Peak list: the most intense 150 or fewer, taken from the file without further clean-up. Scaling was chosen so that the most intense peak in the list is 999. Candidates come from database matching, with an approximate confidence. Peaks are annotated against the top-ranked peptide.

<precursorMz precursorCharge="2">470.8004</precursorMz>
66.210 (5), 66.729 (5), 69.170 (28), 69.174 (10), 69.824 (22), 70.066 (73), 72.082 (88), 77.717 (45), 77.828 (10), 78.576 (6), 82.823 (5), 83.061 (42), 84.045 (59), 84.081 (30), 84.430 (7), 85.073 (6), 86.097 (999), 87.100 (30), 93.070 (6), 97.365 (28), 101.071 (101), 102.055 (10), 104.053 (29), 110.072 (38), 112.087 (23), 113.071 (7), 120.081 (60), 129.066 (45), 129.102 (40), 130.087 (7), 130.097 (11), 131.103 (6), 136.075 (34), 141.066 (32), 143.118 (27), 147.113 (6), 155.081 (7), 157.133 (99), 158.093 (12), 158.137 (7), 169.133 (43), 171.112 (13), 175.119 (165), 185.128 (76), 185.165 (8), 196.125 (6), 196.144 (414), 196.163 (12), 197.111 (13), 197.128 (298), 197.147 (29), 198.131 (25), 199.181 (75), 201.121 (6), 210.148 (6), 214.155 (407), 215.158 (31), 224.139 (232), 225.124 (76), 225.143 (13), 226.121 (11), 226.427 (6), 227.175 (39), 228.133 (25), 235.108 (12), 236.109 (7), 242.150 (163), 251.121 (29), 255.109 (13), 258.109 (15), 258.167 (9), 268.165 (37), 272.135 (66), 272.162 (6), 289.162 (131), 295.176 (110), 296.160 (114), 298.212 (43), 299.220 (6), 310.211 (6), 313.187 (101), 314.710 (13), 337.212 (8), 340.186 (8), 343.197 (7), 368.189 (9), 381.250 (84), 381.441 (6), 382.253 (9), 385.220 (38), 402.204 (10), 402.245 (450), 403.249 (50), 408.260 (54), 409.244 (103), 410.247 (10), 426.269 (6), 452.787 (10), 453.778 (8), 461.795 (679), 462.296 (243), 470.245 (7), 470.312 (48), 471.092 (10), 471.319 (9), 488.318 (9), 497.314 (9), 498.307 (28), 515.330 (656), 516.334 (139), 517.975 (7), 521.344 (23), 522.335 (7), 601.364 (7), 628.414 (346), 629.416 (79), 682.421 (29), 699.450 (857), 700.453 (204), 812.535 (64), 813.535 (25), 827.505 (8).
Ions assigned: y1 +R at 175.119 | y2 +N at 289.162 | y3 +L at 402.245 | y4 +L at 515.330 | y4²⁺ at 258.167 | y5 +L at 628.414 | y5²⁺ at 314.710 | y6 +A at 699.450 | y7 +L at 812.535 | b2 +QL at 242.150 | b3 +A at 313.187 | b4 +L at 426.269 | y1-NH3 at 158.093 | y2-NH3 at 272.135 | y3-NH3 at 385.220 | y4-NH3 at 498.307 | y6-NH3 at 682.421 | b2-H2O at 224.139 | b2-NH3 at 225.124 | b3-H2O at 295.176 | b3-NH3 at 296.160 | b4-H2O at 408.260 | b4-NH3 at 409.244 | b5-H2O at 521.344 | a1 at 101.071 | a2 at 214.155 | prec-H2O²⁺ at 461.795 | internal-LA-CO at 157.133 | internal-LA at 185.128 | internal-LL-CO at 199.181 | internal-LL at 227.175 | internal-LN at 228.133 | internal-LAL at 298.212 | immonium Q-NH3 at 84.045 | immonium L/I at 86.097 | immonium R-NH3 at 112.087 | immonium L/I isotope at 87.100 | internal-LA-CO isotope at 158.137 | a2 isotope at 215.158 | b2-H2O isotope at 225.143 | y3 isotope at 403.249 | b4-NH3 isotope at 410.247 | prec-H2O²⁺ isotope at 462.296 | y4 isotope at 516.334 | y5 isotope at 629.416 | y6 isotope at 700.453 | y7 isotope at 813.535
Match: QLALLLNR
Probability correct: 95%
Mods: none
Monoisotopic mass: 939.5866 Da
Bonds covered: 7 of 7
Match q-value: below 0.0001
Protein's organism: Paracoccus denitrificans
Observed mass: 939.586 Da
Order not shown by the fragments: none

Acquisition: The sample under study is from Paracoccus denitrificans SD1. Sample conditions: material: cells. The protease used was trypsin. Precursors were fragmented using HCD; instrument: Orbitrap Exploris 480.